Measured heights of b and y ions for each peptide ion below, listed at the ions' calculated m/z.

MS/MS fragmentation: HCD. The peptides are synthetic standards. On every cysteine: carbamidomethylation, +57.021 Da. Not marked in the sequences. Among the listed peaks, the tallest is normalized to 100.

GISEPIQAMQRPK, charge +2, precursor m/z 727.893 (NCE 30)
```text
- 147.113 (int. 2.1) [y1]
- 171.113 (int. 17.2) [b2]
- 244.166 (int. 7.5) [y2]
- 258.145 (int. 16.1) [b3]
- 387.187 (int. 4.3) [b4]
- 400.267 (int. 5.4) [y3]
- 429.734 (int. 3.2) [y7^2]
- 484.240 (int. 3.2) [b5]
- 486.276 (int. 2.1) [y8^2]
- 528.325 (int. 6.5) [y4]
- 534.803 (int. 100.0) [y9^2]
- 597.324 (int. 2.1) [b6]
- 599.324 (int. 9.7) [y10^2]
- 642.840 (int. 34.4) [y11^2]
- 659.366 (int. 15.1) [y5]
- 699.382 (int. 2.1) [y12^2]
- 730.403 (int. 25.8) [y6]
- 796.420 (int. 2.1) [b8]
- 858.461 (int. 30.1) [y7]
- 971.545 (int. 9.7) [y8]
- 1068.598 (int. 80.7) [y9]
- 1197.641 (int. 4.3) [y10]
- 1211.620 (int. 5.4) [b11]
- 1284.673 (int. 9.7) [y11]
```

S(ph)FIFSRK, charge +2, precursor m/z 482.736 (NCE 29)
```text
- 147.113 (int. 3.0) [y1]
- 269.161 (int. 2.0) [y4^2]
- 315.074 (int. 4.0) [b2]
- 325.703 (int. 17.0) [y5^2]
- 390.246 (int. 17.0) [y3]
- 399.237 (int. 6.0) [y6^2]
- 428.158 (int. 4.0) [b3]
- 537.314 (int. 100.0) [y4]
- 650.398 (int. 40.0) [y5]
- 797.467 (int. 6.0) [y6]
```

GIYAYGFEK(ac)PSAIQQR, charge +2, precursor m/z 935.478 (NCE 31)
```text
- 171.113 (int. 3.0) [b2]
- 175.119 (int. 6.0) [y1]
- 303.178 (int. 5.0) [y2]
- 334.176 (int. 29.0) [b3]
- 405.213 (int. 15.0) [b4]
- 431.236 (int. 11.0) [y3]
- 485.277 (int. 1.0) [y8^2]
- 544.320 (int. 6.0) [y4]
- 615.357 (int. 4.0) [y5]
- 625.298 (int. 1.0) [b6]
- 702.389 (int. 4.0) [y6]
- 799.442 (int. 100.0) [y7]
- 901.409 (int. 1.0) [b8]
- 969.548 (int. 33.0) [y8]
- 1071.515 (int. 1.0) [b9]
- 1098.590 (int. 32.0) [y9]
- 1245.659 (int. 18.0) [y10]
- 1302.680 (int. 64.0) [y11]
- 1465.743 (int. 25.0) [y12]
- 1536.781 (int. 7.0) [y13]
```

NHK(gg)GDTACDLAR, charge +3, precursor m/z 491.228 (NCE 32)
```text
- 175.119 (int. 16.0) [y1]
- 246.156 (int. 14.0) [y2]
- 252.109 (int. 17.0) [b2]
- 317.652 (int. 14.0) [y5^2]
- 333.651 (int. 2.0) [b5^2]
- 353.171 (int. 2.0) [y6^2]
- 359.240 (int. 31.0) [y3]
- 384.175 (int. 2.0) [b6^2]
- 419.694 (int. 6.0) [b7^2]
- 474.267 (int. 56.0) [y4]
- 494.247 (int. 5.0) [b3]
- 551.268 (int. 3.0) [b4]
- 610.788 (int. 4.0) [y10^2]
- 634.298 (int. 100.0) [y5]
- 649.283 (int. 2.0) [b11^2]
- 666.295 (int. 7.0) [b5]
- 679.318 (int. 6.0) [y11^2]
- 705.335 (int. 29.0) [y6]
- 767.343 (int. 6.0) [b6]
- 838.380 (int. 6.0) [b7]
- 978.431 (int. 4.0) [y9]
```

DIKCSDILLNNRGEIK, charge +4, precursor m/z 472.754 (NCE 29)
```text
- 147.113 (int. 16.0) [y1]
- 229.118 (int. 9.0) [b2]
- 260.197 (int. 21.0) [y2]
- 352.877 (int. 1.0) [y9^3]
- 360.155 (int. 5.0) [b6^2]
- 415.728 (int. 19.0) [y7^2]
- 446.261 (int. 1.0) [y4]
- 472.270 (int. 100.0) [y8^2]
- 517.244 (int. 4.0) [b4]
- 528.812 (int. 86.0) [y9^2]
- 553.966 (int. 20.0) [y14^3]
- 585.354 (int. 21.0) [y10^2]
- 604.276 (int. 15.0) [b5]
- 642.867 (int. 7.0) [y11^2]
- 686.383 (int. 4.0) [y12^2]
- 716.405 (int. 2.0) [y6]
- 719.303 (int. 41.0) [b6]
- 766.398 (int. 6.0) [y13^2]
- 830.448 (int. 11.0) [y7]
- 832.387 (int. 8.0) [b7]
- 943.532 (int. 6.0) [y8]
- 945.471 (int. 1.0) [b8]
```

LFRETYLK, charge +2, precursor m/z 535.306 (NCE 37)
```text
- 147.113 (int. 90.0) [y1]
- 260.197 (int. 27.0) [y2]
- 261.160 (int. 6.0) [b2]
- 324.179 (int. 5.0) [b5^2]
- 405.229 (int. 1.0) [y6^2]
- 417.261 (int. 16.0) [b3]
- 423.260 (int. 4.0) [y3]
- 478.764 (int. 3.0) [y7^2]
- 524.308 (int. 2.0) [y4]
- 546.303 (int. 11.0) [b4]
- 647.351 (int. 60.0) [b5]
- 653.350 (int. 2.0) [y5]
- 809.452 (int. 11.0) [y6]
- 810.414 (int. 100.0) [b6]
- 923.499 (int. 23.0) [b7]
- 956.520 (int. 7.0) [y7]
```

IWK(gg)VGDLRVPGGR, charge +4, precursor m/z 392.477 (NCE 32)
```text
- 175.119 (int. 5.0) [y1]
- 193.611 (int. 1.0) [y4^2]
- 243.145 (int. 2.0) [y5^2]
- 289.162 (int. 2.0) [y3]
- 300.171 (int. 4.0) [b2]
- 321.196 (int. 2.0) [y6^2]
- 377.738 (int. 100.0) [y7^2]
- 386.215 (int. 13.0) [y4]
- 435.251 (int. 7.0) [y8^2]
- 463.762 (int. 38.0) [y9^2]
- 485.283 (int. 8.0) [y5]
- 513.296 (int. 52.0) [y10^2]
- 542.309 (int. 3.0) [b3]
- 634.365 (int. 6.0) [y11^2]
```

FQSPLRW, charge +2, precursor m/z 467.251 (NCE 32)
```text
- 205.097 (int. 12.0) [y1]
- 276.134 (int. 19.0) [b2]
- 286.171 (int. 4.0) [y4^2]
- 361.198 (int. 5.0) [y2]
- 363.166 (int. 4.0) [b3]
- 474.282 (int. 2.0) [y3]
- 571.335 (int. 33.0) [y4]
- 658.367 (int. 100.0) [y5]
```